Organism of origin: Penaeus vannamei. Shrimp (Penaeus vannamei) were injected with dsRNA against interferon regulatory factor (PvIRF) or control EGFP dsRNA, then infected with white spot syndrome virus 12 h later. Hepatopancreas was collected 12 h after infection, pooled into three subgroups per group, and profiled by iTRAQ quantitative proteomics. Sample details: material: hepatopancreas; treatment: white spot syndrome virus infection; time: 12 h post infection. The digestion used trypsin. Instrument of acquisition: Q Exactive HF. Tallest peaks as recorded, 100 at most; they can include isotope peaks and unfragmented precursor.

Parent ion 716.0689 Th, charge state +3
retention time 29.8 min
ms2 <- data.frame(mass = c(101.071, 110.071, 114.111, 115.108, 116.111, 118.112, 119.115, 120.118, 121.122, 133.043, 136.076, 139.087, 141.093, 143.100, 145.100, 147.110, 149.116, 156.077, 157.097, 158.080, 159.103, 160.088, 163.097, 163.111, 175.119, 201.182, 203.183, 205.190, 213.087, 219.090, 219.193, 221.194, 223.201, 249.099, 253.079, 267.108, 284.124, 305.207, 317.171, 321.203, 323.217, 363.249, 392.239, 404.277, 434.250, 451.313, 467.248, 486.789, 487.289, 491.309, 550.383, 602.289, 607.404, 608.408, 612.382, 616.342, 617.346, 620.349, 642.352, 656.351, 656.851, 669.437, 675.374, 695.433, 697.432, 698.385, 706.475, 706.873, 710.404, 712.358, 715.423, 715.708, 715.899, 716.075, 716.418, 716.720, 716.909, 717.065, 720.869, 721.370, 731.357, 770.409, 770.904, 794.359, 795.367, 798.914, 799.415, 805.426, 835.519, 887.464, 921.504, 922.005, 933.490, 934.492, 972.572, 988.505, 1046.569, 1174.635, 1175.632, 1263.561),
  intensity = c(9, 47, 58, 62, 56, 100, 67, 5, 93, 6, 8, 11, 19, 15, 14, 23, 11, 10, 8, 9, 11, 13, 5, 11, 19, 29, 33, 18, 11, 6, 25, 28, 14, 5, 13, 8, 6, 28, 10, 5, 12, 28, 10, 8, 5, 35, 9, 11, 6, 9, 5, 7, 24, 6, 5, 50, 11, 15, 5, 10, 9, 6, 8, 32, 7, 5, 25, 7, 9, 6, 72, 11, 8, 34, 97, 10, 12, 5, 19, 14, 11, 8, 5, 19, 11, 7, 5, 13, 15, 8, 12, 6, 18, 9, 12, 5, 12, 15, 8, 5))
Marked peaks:
- 451.313: y(1) +K[iTRAQ8plex]
- 550.383: y(2) +V
- 607.404: y(3) +G
- 706.475: y(4) +V
- 835.519: y(5) +E
- 972.572: y(6) +H
- 486.789: y(6)++
- 392.239: b(1) +[iTRAQ8plex]-S
- 491.309: b(2) +V
- 620.349: b(3) +E
- 805.426: b(5) +GQ
- 933.490: b(6) +Q
- 1046.569: b(7) +L
- 1174.635: b(8) +Q
- 656.351: b(9)++ +H
- 720.869: b(10)++ +E
- 770.409: b(11)++ +V
- 798.914: b(12)++ +G
- 712.358: b(10)-NH3++
- 710.404: precursor-NH3+++
- 101.071: imm Q
- 110.071: imm H
- 114.111: reporter ion
- 115.108: reporter ion
- 116.111: reporter ion
- 118.112: reporter ion
- 119.115: reporter ion
- 120.118: reporter ion
- 121.122: reporter ion
- 487.289: y(6)++ isotope
- 608.408: y(3) isotope
- 656.851: b(9)++ isotope
- 721.370: b(10)++ isotope
- 770.904: b(11)++ isotope
- 799.415: b(12)++ isotope
- 934.492: b(6) isotope
- 1175.632: b(8) isotope
Top candidate: [iTRAQ8plex]-SVEGQQLQHEVGVK[iTRAQ8plex], 99%
Modified residues: an iTRAQ 8-plex tag on the N-terminus and an iTRAQ 8-plex tag on K14; Theoretical neutral mass: 2145.2003 Da; Mass error: -7.2 ppm; Bonds covered: 12 of 13; Protein's organism: Penaeus vannamei; Observed mass: 2145.185 Da; Stretches of unproven order: G4-Q5